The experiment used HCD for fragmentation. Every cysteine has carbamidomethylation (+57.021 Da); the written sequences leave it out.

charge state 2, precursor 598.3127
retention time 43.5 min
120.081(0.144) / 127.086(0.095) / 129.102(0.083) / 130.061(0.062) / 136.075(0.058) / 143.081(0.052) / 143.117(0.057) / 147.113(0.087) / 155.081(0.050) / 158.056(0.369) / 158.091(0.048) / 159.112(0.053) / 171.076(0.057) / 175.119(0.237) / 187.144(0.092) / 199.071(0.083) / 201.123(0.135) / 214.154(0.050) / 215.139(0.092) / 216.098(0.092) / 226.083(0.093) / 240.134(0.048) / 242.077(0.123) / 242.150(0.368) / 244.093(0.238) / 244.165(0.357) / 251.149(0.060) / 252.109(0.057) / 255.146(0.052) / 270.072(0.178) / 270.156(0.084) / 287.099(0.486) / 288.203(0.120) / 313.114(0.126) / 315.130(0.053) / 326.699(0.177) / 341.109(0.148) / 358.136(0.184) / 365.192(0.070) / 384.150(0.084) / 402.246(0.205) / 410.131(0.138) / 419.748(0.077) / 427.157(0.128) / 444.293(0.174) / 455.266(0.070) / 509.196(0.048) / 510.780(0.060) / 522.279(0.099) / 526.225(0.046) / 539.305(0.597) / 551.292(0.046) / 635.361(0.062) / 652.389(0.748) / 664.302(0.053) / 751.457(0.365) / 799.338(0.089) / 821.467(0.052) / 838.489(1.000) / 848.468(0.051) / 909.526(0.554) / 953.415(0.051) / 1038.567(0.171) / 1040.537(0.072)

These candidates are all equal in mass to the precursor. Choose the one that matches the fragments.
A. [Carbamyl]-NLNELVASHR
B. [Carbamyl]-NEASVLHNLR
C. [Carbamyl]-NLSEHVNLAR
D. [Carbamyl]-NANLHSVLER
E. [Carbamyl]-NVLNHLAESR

Best fit: B

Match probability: 0.99
Peak identities:
y7 838.489
y5 652.389
y4 539.305
y8 909.526
b2 287.099
b1 158.056
y6 751.457
y1 175.119
y3 402.246
b3 358.136
b2-17 270.072
y5^2+ 326.699
y9 1038.567
b3-17 341.109
b4-18 427.157
y2 288.203
y4-17 522.279
y7^2+ 419.748
y8^2+ 455.266
LHN internal 365.192
a1 130.061
y5-17 635.361
LH internal 251.149
y9-18^2+ 510.780
HN internal 252.109
y7-17 821.467
y1-17 158.091
b5-18 526.225